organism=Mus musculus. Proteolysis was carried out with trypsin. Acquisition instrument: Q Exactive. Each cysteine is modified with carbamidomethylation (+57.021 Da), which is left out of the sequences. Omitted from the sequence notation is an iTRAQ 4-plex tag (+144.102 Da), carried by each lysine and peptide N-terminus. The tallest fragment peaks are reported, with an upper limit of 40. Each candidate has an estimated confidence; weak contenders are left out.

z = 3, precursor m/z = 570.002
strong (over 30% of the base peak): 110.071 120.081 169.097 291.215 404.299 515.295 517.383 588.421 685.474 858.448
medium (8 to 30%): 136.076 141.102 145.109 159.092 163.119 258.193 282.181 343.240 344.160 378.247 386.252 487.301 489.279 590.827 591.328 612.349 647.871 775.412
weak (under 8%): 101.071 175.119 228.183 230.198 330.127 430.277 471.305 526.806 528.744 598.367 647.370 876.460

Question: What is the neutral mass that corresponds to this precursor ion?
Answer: With 1.00728 as the proton mass, (m/z − 1.00728) × 3 = 1706.984 Da.

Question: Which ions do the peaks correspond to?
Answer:
- immonium Q, 101.071
- immonium F, 120.081
- immonium Y, 136.076
- int PA-CO, 141.102
- whole tag, 145.109
- int PA, 169.097
- a1+, 230.198
- b1+, 258.193
- int PAI, 282.181
- y1+, 291.215
- y5++, 343.240
- b2+, 386.252
- y2+, 404.299
- a3+, 487.301
- b3+, 515.295
- y3+, 517.383
- y4+, 588.421
- b4+, 612.349
- y5+, 685.474
- b5+, 775.412
- b6-H2O+, 858.448
- b6+, 876.460

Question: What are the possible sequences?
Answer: IQEPYTFPAILK, 99%

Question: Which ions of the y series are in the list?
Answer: y1, y2, y3, y4 and y5.